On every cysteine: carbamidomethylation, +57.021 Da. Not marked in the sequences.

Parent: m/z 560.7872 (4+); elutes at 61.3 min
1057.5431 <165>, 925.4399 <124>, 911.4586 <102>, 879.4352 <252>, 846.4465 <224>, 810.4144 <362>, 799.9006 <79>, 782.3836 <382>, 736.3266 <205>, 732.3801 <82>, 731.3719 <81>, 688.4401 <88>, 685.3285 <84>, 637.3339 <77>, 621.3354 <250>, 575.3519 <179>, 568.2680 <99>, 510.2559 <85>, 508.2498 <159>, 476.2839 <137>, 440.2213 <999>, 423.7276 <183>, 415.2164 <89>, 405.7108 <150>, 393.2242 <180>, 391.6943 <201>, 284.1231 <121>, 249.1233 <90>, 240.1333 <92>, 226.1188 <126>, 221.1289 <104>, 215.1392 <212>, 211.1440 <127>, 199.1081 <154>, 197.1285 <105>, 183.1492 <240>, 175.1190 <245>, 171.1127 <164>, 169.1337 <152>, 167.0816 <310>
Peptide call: QMAPTLHFEKPNPQIDFAR
Assignment confidence: confident, 99%
Monoisotopic mass: 2239.1208 Da; Precursor mass error: -0.5 ppm; Intensity explained: 24%; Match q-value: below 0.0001; Protein's organism: Myxococcus xanthus; Measured neutral mass: 2239.120 Da; Stretches of unproven order: Q1-A3, P4-L6, F8-K10, P11-N12, P13-Q14, F17-A18
Matched peaks:
1057.5431 <165> [y9], 925.4399 <124> [?], 911.4586 <102> [?], 879.4352 <252> [?], 846.4465 <224> [y7], 810.4144 <362> [?], 799.9006 <79> [y13^2], 782.3836 <382> [?], 736.3266 <205> [?], 732.3801 <82> [?], 731.3719 <81> [y12^2], 688.4401 <88> [?], 685.3285 <84> [?], 637.3339 <77> [y16^3], 621.3354 <250> [y5], 575.3519 <179> [?], 568.2680 <99> [?], 510.2559 <85> [?], 508.2498 <159> [y4], 476.2839 <137> [?], 440.2213 <999> [?], 423.7276 <183> [y7^2], 415.2164 <89> [y7-NH3^2], 405.7108 <150> [?], 393.2242 <180> [y3], 391.6943 <201> [?], 284.1231 <121> [?], 249.1233 <90> [?], 240.1333 <92> [?], 226.1188 <126> [?], 221.1289 <104> [?], 215.1392 <212> [?], 211.1440 <127> [?], 199.1081 <154> [?], 197.1285 <105> [?], 183.1492 <240> [?], 175.1190 <245> [y1], 171.1127 <164> [?], 169.1337 <152> [?], 167.0816 <310> [?]

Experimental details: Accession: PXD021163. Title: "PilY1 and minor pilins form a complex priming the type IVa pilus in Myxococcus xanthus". Taxon: Myxococcus xanthus DK 1622. Recorded for this sample: strain: DK1622 derivative. The protein sample was treated with trypsin for digestion. The instrument in this experiment was Q Exactive.